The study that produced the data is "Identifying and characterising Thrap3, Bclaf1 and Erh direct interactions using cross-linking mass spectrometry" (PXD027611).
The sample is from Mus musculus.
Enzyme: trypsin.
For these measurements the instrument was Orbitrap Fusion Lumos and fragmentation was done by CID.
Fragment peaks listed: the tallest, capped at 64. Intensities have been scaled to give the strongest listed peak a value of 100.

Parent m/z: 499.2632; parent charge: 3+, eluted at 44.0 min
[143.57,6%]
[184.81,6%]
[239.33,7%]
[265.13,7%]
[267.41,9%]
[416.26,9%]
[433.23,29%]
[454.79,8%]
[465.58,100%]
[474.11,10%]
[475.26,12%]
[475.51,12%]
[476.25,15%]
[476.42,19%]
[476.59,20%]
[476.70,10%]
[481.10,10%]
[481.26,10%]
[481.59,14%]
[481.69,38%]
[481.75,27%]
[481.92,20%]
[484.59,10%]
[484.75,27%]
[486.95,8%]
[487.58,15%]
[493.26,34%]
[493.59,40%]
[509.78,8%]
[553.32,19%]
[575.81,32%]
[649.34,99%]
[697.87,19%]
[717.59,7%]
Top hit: TPFNQNQLHQLR
Confidence in the match: 90%
Alternative assignments: none in contention
Formula: C65H102N22O19
Explained intensity: 53%
Cleavages seen: 5 of 11
Protein match: SWI/SNF-related matrix-associated actin-dependent regulator of chromatin subfamily A member 4 (Smarca4, Q3TKT4)
Observed mass: 1494.768 Da
Cleavage: one end was not made by the enzyme
Annotation: 416.26 = y3; 433.23 = y10+++; 465.58 = y11+++; 493.26 = parent-H2O+++; 493.59 = parent-NH3+++; 553.32 = y4; 575.81 = y9++; 649.34 = y10++; 697.87 = y11++